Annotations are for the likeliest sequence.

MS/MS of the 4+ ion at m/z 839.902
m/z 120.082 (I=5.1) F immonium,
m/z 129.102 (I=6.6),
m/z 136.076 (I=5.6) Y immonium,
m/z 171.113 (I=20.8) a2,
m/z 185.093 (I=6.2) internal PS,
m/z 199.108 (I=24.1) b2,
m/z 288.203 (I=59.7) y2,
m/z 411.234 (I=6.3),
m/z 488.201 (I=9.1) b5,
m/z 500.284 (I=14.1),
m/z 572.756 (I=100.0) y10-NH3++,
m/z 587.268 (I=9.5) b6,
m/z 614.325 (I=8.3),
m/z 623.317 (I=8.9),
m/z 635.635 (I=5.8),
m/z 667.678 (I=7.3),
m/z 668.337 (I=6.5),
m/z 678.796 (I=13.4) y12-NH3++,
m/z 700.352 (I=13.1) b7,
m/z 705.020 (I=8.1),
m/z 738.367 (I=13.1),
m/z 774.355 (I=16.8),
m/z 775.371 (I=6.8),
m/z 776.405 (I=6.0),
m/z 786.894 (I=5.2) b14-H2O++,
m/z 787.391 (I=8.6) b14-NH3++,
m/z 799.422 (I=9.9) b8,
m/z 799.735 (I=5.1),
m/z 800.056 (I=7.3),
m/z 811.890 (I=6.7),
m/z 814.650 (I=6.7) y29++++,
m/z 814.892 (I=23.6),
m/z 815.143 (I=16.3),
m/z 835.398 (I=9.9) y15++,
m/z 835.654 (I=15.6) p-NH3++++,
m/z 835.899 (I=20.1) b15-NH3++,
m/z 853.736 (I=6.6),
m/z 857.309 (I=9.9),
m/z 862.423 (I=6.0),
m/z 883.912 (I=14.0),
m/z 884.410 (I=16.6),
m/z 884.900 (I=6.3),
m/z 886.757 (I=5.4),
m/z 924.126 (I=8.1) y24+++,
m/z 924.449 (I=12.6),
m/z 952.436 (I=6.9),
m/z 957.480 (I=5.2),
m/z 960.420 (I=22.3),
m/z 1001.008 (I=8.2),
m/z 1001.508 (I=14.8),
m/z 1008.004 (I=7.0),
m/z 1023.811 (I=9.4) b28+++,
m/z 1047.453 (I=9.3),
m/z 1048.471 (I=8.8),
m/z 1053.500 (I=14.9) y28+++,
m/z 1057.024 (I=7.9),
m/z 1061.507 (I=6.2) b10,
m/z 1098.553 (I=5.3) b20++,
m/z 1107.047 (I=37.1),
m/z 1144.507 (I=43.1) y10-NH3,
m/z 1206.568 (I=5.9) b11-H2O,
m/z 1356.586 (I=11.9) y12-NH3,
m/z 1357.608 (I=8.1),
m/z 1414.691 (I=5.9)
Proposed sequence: TPSSDVLVFDYTKHPAKPDPSGEC(+57.02)N(+0.98)PDLRL, probability 85%; none of these, probability 15%
Source protein: Histone-binding protein RBBP7 (RBBP7, Q16576) | Precursor neutral mass: 3355.579 Da | Stretches of unproven order: S3-D5, F9-D10, Y11-P15, A16-P20, S21-L28, R29-L30

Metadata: Species of origin: Homo sapiens. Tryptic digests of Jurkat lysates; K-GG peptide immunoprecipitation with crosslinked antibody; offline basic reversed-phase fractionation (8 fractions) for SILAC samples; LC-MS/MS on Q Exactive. Sample details: strain: Jurkat; extract: K-GG peptide immunoprecipitation; method: SILAC triple labelling (light/medium/heavy), basic reversed-phase fractionation; fraction: basic reversed-phase fraction 2. Spectra were acquired by HCD fragmentation.